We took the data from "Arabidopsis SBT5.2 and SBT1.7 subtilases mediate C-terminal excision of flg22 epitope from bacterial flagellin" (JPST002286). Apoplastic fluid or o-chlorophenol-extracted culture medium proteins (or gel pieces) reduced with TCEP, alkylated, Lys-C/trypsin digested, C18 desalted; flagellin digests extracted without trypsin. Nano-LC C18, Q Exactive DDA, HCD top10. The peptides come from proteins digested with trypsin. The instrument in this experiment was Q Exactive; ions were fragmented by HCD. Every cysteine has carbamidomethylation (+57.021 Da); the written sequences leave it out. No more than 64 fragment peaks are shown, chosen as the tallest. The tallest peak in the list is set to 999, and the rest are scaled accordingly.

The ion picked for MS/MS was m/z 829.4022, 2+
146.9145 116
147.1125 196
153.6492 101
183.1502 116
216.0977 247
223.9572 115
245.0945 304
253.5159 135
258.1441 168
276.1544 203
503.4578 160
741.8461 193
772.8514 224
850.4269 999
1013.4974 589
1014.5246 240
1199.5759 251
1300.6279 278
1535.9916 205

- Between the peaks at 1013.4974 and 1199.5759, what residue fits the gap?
  The interval measures 186.0785 and matches tryptophan (W), residue mass 186.0793.

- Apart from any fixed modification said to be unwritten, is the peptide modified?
  Yes, modified as follows: oxidation on M3.

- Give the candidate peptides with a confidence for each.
  #1 LPM(+15.99)TWYPQSYVEK (high, 99%)

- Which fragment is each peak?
  y1	147.1125
a2	183.1502
int(QS)	216.0977
int(PM(+15.99))	245.0945
y2-18	258.1441
y2	276.1544
y12^2+	772.8514
y7	850.4269
y8	1013.4974
y9	1199.5759
y10	1300.6279

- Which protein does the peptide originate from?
  Beta-D-xylosidase 3 (BXL3, Q9LXD6, Arabidopsis thaliana), residues 582 to 594 (other genes whose proteins hold it: 12).